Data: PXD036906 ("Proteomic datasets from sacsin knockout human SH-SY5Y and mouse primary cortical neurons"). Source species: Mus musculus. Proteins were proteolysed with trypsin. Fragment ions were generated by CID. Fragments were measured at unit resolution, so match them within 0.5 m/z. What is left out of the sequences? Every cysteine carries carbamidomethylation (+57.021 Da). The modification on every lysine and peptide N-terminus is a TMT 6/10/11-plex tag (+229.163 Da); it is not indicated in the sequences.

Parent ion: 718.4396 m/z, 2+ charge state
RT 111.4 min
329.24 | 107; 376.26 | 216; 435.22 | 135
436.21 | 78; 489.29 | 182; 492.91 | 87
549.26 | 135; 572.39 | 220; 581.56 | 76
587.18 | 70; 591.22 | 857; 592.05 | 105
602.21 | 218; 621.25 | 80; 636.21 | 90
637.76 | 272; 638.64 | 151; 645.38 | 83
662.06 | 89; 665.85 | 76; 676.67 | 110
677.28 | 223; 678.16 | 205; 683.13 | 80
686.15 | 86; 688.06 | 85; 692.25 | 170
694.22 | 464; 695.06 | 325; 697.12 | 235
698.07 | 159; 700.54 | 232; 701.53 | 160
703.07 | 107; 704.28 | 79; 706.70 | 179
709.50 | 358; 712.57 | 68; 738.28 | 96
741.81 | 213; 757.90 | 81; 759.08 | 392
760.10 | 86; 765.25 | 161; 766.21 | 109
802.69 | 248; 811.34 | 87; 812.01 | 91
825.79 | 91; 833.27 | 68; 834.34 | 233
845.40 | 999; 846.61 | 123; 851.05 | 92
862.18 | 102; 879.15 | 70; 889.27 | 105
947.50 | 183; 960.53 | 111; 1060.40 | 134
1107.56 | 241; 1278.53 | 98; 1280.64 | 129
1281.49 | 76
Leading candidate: VFDGWILK (98%)
Modifications: only the fixed ones
Chemical formula: C65[13C]8H112N12[15N]2O15
Precursor error: +0.4 ppm
Protein: Corticotropin-releasing factor-binding protein (Crhbp, Q60571)
Protein's organism: Mus musculus
Fragment ions: b1 (329.24), y1 (376.26), y2 (489.29), b3 (591.22), b3 isotope (592.05), precursor-H2O++ (709.50), b5 (834.34), y5 (845.40), b6 (947.50), y6 (960.53), b7 (1060.40), y7 (1107.56)